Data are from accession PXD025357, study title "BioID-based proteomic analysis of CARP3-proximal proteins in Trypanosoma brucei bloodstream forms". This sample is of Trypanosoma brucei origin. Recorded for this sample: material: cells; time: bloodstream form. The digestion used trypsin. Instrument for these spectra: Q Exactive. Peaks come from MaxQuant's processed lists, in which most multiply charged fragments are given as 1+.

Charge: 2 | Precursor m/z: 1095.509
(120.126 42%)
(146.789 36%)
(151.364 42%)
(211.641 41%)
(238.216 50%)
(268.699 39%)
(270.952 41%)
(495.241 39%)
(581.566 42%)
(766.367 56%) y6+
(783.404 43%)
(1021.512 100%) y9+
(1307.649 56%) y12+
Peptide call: SSTDLSEYTNAAALFQNAMR, probability 60% / another sequence or form, probability 40%
Observed mass: 2189.003 Da